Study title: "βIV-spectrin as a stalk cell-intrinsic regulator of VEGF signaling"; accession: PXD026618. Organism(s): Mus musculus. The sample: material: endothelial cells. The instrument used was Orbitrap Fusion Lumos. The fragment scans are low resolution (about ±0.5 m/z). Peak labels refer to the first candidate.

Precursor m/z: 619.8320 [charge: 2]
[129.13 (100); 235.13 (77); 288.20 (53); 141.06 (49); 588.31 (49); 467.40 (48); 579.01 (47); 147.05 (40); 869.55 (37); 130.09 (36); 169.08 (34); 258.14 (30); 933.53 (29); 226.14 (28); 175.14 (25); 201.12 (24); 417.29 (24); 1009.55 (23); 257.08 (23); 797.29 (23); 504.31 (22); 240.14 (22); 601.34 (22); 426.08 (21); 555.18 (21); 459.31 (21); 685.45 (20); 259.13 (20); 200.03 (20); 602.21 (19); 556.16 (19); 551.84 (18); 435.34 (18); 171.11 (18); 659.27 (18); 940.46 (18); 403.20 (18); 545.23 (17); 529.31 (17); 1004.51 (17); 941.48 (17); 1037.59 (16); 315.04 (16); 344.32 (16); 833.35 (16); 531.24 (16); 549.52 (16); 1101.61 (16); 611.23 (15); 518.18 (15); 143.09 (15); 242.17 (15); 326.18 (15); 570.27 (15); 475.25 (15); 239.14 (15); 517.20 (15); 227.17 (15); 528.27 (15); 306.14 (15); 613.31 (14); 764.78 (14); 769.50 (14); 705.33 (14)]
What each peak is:
mz,ion
147.05,y1
475.25,y4
588.31,y5
933.53,y8
467.40,y8++
1004.51,y9
1101.61,y10
235.13,b2
306.14,b3
403.20,b4
504.31,b5
129.13,y1-H2O
257.08,y2-H2O
258.14,y2-NH3
288.20,b3-H2O
833.35,b8-H2O
Assignment: HPAPTM[+15.9949]LSIQK, probability 99%
Modifications: oxidation on M6 | Elemental formula: C54H91N15O16S | Theoretical neutral mass: 1237.6489 Da | Bond coverage: 8 of 10 | Source protein: Transcription elongation regulator 1 (Tcerg1, Q8CGF7) | Residues: 591-601 | Species: Mus musculus | Observed mass: 1237.649 Da